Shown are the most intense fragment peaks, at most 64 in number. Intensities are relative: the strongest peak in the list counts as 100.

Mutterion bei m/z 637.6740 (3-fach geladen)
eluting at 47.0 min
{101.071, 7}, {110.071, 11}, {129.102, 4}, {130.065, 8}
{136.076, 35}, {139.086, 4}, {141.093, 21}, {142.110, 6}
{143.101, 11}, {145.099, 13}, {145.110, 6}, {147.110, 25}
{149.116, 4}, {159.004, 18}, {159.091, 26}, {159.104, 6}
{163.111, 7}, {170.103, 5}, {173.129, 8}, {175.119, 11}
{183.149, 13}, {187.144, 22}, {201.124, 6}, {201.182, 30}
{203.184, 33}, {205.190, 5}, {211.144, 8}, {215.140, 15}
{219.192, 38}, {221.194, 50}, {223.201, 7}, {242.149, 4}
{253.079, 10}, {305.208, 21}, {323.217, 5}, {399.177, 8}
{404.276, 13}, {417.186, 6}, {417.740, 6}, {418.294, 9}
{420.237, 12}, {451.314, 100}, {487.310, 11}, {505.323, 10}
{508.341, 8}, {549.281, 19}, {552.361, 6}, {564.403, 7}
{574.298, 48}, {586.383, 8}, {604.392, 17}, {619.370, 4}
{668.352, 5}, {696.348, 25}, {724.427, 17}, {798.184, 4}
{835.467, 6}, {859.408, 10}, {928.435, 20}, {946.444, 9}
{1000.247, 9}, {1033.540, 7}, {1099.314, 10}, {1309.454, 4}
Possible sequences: {"[iTRAQ8plex]-DEFYSLQSWK[iTRAQ8plex]": 0.99}
Error: -1.8 ppm
Share of listed intensity explained: 32%
Backbone bonds with an ion: 7 of 9
Neutral mass: 1910.000 Da
Fragment ions: 451.314 [y1], 136.076 [imm. Y], 159.091 [imm. W], 696.348 [b3], 928.435 [b5-H2O], 549.281 [b2], 724.427 [y3], 420.237 [b1], 859.408 [b4], 946.444 [b5], 101.071 [imm. Q], 417.740 [y4-H2O++], 668.352 [a3]

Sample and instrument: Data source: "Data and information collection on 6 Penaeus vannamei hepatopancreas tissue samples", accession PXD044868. The sample under study is from Penaeus vannamei. Sample details: material: hepatopancreas; treatment: white spot syndrome virus infection; time: 12 h post infection. Enzyme: trypsin. The data come from Q Exactive HF.